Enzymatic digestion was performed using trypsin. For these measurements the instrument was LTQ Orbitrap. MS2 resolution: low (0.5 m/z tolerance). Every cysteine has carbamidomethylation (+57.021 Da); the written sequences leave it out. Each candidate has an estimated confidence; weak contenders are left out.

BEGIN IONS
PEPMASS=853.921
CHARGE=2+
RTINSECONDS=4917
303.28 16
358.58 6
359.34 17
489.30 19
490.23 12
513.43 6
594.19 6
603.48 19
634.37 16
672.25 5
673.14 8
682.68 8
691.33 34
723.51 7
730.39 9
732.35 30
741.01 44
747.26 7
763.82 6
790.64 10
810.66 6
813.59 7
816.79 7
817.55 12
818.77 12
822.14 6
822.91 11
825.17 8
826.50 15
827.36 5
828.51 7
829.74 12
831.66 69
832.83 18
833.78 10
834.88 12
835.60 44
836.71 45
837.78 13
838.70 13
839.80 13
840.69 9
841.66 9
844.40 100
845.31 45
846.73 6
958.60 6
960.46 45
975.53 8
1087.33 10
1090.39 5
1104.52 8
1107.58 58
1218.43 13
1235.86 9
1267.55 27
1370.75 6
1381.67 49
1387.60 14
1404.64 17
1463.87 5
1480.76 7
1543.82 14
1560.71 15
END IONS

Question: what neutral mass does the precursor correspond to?
In daltons, 1705.827, from (m/z − 1.00728) × 2.

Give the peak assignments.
[(303.28, "y3 +GVK"), (489.30, "y4 +W"), (603.48, "y5 +N"), (732.35, "y6 +E"), (960.46, "y8 +NN"), (1107.58, "y9 +F"), (1267.55, "y10 +C"), (634.37, "y10^2"), (1381.67, "y11 +N"), (691.33, "y11^2"), (1480.76, "y12 +V"), (741.01, "y12^2"), (747.26, "b6"), (975.53, "b8 +NN"), (1104.52, "b9 +E"), (1218.43, "b10 +N"), (1404.64, "b11 +W"), (1560.71, "b13 +GV"), (828.51, "y7-18"), (1090.39, "y9-17"), (730.39, "b6-17"), (958.60, "b8-17"), (1387.60, "b11-17")]

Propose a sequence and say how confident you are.
ILVNCFNNENWGVK - very high

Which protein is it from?
Protein DOA1 (DOA1, P36037), residues 575 to 588.

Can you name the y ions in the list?
y3, y4, y5, y6, y8, y9, y10, y11 and y12.

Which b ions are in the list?
b6, b8, b9, b10, b11 and b13.